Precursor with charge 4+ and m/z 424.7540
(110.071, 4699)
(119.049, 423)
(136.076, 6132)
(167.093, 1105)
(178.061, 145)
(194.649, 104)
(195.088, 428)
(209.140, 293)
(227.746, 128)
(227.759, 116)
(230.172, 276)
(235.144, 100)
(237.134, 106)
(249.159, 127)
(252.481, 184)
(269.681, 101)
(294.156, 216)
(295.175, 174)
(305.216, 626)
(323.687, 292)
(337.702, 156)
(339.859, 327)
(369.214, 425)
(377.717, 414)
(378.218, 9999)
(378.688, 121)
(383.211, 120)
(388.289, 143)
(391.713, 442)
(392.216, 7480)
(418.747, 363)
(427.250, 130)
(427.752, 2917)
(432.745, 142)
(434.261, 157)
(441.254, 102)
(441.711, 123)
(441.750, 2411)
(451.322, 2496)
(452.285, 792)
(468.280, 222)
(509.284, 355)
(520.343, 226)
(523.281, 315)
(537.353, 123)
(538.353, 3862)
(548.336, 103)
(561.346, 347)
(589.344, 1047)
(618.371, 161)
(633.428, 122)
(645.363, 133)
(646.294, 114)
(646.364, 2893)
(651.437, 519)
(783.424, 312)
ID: (+304.21)-FHGHVYLSK(+304.21) (prob. 99%)
Molecular formula: C68[13C]14H124N16[15N]4O18
Calculated mass: 1694.9754 Da
Precursor mass error: +6.8 ppm
Intensity explained: 67%
Cleavages seen: 8 of 8
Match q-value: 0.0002
Source protein: Nonsense-mediated mRNA decay factor SMG7 (SMG7, Q92540)
Location: 256-264
Protein's organism: Homo sapiens
Residues whose order the peaks leave open: none
Marked peaks:
m/z 392.216: b(4)^2+
m/z 136.076: imm(Y)
m/z 110.071: imm(H)
m/z 538.353: y(2)
m/z 646.364: b(3)
m/z 451.322: y(1)
m/z 441.750: b(5)^2+
m/z 167.093: internal-HG-CO
m/z 589.344: b(2)
m/z 452.285: b(1)
m/z 305.216: intact tag
m/z 651.437: y(3)
m/z 195.088: internal-HG
m/z 561.346: a(2)
m/z 523.281: b(6)^2+
m/z 783.424: b(4)
m/z 209.140: internal-HV-CO
m/z 323.687: b(3)^2+
m/z 520.343: y(2)-H2O
m/z 294.156: internal-GHV
m/z 295.175: b(2)^2+
m/z 618.371: a(3)
m/z 432.745: b(5)-H2O^2+
m/z 633.428: y(3)-H2O
m/z 383.211: b(4)-H2O^2+
m/z 237.134: internal-HV
m/z 269.681: y(2)^2+

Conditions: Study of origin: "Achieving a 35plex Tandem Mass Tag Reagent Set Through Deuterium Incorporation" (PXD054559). The origin of the sample is Homo sapiens. Sample conditions: material: cells. Digestion enzyme: trypsin. Fragmentation type: HCD.